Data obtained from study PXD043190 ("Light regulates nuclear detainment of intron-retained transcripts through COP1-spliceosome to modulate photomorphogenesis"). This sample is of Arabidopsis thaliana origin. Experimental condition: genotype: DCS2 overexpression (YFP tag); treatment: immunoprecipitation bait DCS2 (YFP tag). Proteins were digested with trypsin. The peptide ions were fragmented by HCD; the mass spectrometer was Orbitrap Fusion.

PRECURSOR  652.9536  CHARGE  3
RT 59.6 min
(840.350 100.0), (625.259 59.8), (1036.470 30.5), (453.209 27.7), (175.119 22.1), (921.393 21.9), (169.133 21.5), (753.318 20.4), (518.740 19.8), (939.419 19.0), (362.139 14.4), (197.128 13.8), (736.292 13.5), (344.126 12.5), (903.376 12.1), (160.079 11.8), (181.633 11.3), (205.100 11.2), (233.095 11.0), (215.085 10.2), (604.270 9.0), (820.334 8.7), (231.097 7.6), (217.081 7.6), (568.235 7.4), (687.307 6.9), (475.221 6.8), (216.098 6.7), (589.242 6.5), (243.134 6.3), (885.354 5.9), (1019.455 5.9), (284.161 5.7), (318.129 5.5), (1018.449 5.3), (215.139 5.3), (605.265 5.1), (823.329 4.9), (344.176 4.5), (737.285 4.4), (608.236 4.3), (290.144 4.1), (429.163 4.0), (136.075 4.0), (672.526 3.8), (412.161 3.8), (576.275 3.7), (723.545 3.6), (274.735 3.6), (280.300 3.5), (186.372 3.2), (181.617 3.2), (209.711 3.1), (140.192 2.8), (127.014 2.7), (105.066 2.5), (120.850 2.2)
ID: MTELETDTPVSQGDYDR - 99%
Modifications: none; Elemental formula: C80H125N21O34S; Monoisotopic mass: 1955.8419 Da; Mass error: -1.5 ppm; Backbone bonds with an ion: 14 of 16; Specificity: one end was not made by the enzyme
Marked peaks: [(840.350, "y7+"), (625.259, "y5+"), (1036.470, "y9+"), (453.209, "y3+"), (175.119, "y1+"), (921.393, "b8+"), (169.133, "int PV-CO"), (753.318, "y6+"), (518.740, "y9++"), (939.419, "y8+"), (362.139, "b3+"), (197.128, "int PV"), (736.292, "y6-NH3+"), (344.126, "b3-H2O+"), (903.376, "b8-H2O+"), (205.100, "a2+"), (233.095, "b2+"), (215.085, "b2-H2O+"), (604.270, "b5+"), (820.334, "b7+"), (231.097, "int TE"), (217.081, "int TD"), (568.235, "y4+"), (687.307, "b6-H2O+"), (475.221, "b4+"), (216.098, "int SQ"), (243.134, "int EL"), (1019.455, "y9-NH3+"), (284.161, "int PVS"), (318.129, "int TDT"), (1018.449, "b9+"), (215.139, "int EL-CO"), (823.329, "y7-NH3+"), (608.236, "y5-NH3+"), (290.144, "y2+"), (136.075, "Imm-Y"), (412.161, "y7-NH3++"), (576.275, "a5+")]